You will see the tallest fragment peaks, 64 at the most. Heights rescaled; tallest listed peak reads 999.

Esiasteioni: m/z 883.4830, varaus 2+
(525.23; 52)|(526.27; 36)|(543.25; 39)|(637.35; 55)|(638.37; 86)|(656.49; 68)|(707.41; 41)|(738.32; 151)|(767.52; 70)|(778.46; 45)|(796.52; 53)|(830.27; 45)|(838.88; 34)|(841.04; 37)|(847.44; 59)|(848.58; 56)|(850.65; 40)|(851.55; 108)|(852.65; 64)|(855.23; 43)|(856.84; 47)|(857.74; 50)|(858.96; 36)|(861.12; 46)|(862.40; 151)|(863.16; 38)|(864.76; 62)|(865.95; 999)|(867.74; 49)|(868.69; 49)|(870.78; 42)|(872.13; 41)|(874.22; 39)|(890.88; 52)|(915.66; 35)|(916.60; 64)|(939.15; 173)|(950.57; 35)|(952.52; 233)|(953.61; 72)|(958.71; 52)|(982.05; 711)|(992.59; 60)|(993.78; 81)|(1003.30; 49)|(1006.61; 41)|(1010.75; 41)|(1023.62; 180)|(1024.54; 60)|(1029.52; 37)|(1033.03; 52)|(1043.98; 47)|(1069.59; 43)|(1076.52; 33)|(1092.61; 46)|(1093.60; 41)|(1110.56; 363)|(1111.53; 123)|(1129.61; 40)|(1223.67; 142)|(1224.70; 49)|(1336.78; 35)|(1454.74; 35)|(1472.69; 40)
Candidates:
1) TISQLLSATLTDEVFK | 0.99
PTMs: none
Monoisotopic mass: 1764.9509 Da
Precursor error: +0.3 ppm
Explained intensity: 36%
Backbone bonds with an ion: 8 of 15
Precursor neutral mass: 1764.951 Da
Labelled peaks: 1110.56: y10, 952.52: y8, 1023.62: y9, 738.32: y6, 1223.67: y11, 1111.53: y10 isotope, 851.55: y7, 638.37: b6-H2O, 953.61: y8 isotope, 656.49: b6, 852.65: y7 isotope, 1024.54: y9 isotope, 637.35: y5, 796.52: b8-H2O, 525.23: b5-H2O, 1224.70: y11 isotope, 1092.61: y10-H2O, 1006.61: y9-NH3, 1129.61: b11, 543.25: b5, 1454.74: b14-H2O, 915.66: b9, 1336.78: y12

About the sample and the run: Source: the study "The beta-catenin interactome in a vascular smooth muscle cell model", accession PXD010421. Species of origin: Rattus norvegicus. Conditions of this sample: strain: A10 (ATCC CRL-1476); material: aortic vascular smooth muscle cells; medium: high glucose DMEM with 10% fetal bovine serum; treatment: rabbit serum control pull-down; extract: immunoprecipitate eluate. Cleavage enzyme: trypsin. The spectra come from LTQ Orbitrap Elite, and fragmentation was by CID. MS2 resolution: low (0.5 m/z tolerance).